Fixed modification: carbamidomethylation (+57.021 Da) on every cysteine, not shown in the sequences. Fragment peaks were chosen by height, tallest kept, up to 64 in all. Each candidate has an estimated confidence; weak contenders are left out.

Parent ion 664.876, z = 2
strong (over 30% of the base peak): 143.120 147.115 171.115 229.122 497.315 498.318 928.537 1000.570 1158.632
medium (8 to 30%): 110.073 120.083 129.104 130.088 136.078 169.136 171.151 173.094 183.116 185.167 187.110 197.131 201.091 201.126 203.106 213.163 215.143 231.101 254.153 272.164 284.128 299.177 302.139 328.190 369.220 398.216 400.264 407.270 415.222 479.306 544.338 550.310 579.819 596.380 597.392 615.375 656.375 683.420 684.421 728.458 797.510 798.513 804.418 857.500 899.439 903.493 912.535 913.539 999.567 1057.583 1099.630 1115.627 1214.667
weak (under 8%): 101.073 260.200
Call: AVTEAELAHFLK - secure, 99%
Mods: none; Molecular formula: C61H97N15O18; Matched intensity: 36%; Protein: 2-succinylbenzoate--CoA ligase (menE, A0A291KHQ6); Position in protein: 433-444; Observed mass: 1327.737 Da
Fragment annotation: 147.115 y1, 260.200 y2, 407.270 y3, 615.375 y5, 728.458 y6, 857.500 y7, 928.537 y8, 1057.583 y9, 1158.632 y10, 579.819 y10 2+, 171.115 b2, 272.164 b3, 129.104 y1-H2O, 130.088 y1-NH3, 254.153 b3-H2O, 143.120 a2, 284.128 TEA-H2O internal, 302.139 TEA internal, 110.073 Imm-H, 120.083 Imm-F
Further peaks fit a co-eluting peptide: LDVSDLSVPPGVK, 2+, precursor 663.37. Ions: 229.122 b2, 328.190 b3, 400.264 y4, 415.222 b4, 497.315 y5, 596.380 y6, 683.420 y7

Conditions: The sample: material: bacterial cells; medium: meat simulation medium; time: exponential growth phase. The protease here was trypsin. Precursors were fragmented using HCD; instrument: Q Exactive HF-X.